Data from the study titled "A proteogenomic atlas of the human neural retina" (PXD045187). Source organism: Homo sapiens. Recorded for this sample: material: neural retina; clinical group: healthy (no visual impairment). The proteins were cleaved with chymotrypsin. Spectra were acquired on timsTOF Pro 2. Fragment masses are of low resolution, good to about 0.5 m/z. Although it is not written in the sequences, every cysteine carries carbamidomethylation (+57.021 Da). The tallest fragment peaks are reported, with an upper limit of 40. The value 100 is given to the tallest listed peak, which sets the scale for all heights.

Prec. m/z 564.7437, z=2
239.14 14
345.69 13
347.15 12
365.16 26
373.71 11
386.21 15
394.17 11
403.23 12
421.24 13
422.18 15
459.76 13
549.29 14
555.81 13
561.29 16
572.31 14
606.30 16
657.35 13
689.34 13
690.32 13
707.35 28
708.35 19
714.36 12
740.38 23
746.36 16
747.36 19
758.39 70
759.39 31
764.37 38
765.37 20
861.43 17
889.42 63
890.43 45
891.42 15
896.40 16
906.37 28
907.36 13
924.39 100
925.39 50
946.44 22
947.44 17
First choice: KYEQGTGCW
Estimated confidence: 99%
Lower-ranked matches: none close
Chemical formula: C49H69N13O16S | Calculated monoisotopic mass: 1127.4706 Da | Precursor error: +2.0 ppm | Backbone bonds with an ion: 6 of 8 | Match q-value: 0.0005 | From protein: Glucosidase 2 subunit beta (PRKCSH, P14314) | Taxon: Homo sapiens | Peptide ends: one end was not made by the enzyme | Order taken from the database: K1-E3
Interpreted peaks: 347.15 is y2-H2O; 365.16 is y2; 403.23 is b3-H2O; 421.24 is b3; 422.18 is y3; 549.29 is b4; 555.81 is prec-H2O++; 606.30 is b5; 689.34 is b6-H2O; 690.32 is b6-NH3 or y6-H2O; 707.35 is b6; 746.36 is b7-H2O; 747.36 is b7-NH3; 764.37 is b7; 765.37 is b7 iso1; 896.40 is a8; 906.37 is b8-H2O; 924.39 is b8; 925.39 is b8 iso1